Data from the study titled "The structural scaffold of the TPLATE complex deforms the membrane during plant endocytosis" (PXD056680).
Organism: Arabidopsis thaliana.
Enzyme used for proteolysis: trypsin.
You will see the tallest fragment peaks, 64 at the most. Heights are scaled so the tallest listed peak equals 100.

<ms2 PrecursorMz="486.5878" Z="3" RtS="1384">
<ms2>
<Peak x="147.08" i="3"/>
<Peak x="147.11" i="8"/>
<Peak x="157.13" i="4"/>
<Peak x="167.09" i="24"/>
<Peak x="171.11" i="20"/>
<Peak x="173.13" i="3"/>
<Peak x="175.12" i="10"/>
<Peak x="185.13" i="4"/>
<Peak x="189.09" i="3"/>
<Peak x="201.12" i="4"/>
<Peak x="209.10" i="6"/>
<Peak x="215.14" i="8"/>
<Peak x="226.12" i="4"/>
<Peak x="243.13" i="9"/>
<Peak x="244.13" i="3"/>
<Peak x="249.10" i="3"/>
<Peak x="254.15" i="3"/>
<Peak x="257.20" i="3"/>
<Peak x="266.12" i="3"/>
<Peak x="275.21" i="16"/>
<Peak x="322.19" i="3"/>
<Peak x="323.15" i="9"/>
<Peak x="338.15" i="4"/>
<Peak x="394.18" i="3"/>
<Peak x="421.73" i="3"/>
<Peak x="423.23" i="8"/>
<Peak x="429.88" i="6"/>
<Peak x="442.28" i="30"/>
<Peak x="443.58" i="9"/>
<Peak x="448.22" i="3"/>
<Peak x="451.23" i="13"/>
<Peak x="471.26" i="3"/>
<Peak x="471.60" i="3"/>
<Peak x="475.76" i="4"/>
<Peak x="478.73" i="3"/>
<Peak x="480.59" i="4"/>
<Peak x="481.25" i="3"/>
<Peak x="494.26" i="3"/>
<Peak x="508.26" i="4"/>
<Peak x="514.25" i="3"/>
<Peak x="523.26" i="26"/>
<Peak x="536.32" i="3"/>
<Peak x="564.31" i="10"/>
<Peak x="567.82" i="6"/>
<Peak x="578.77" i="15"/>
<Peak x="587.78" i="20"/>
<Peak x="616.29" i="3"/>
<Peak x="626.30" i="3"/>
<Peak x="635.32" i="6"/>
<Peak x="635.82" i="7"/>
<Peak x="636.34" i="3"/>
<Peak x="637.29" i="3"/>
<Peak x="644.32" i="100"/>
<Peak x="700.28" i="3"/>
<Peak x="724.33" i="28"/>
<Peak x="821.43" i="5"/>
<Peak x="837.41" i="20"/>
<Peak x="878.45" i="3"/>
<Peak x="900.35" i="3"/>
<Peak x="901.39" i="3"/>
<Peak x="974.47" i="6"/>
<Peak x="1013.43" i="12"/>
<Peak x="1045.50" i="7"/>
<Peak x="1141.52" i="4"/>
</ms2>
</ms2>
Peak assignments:
y1: 147.11
y2: 275.21
y5: 637.29
y6: 724.33
y7: 837.41
y8: 974.47
y9: 1045.50
y9²⁺: 523.26
y10²⁺: 587.78
y11²⁺: 644.32
y11³⁺: 429.88
b2: 171.11
y2-H2O: 257.20
y8-H2O²⁺: 478.73
y9-H2O²⁺: 514.25
y10-H2O²⁺: 578.77
y11-H2O²⁺: 635.32
LS-CO internal: 173.13
LS internal: 201.12
AH internal: 209.10
LE-CO internal: 215.14
LE internal: 243.13
DK internal: 244.13
AHL internal: 322.19
EAH internal: 338.15
LEAH internal: 451.23
y11-H2O²⁺ 13C: 635.82
Call: GILEAHLSSC[Carbamidomethyl]DKK
Assignment confidence: 0.99
Molecular formula: C61H104N18O21S
Precursor mass error: +4.9 ppm
Share of listed intensity explained: 63%
Cleavages seen: 9 of 12
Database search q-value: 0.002
From protein: Uncharacterized protein (C24_LOCUS3495, A0A5S9WLY5)
Position in protein: 964-976
Species: Arabidopsis thaliana
Neutral mass: 1456.742 Da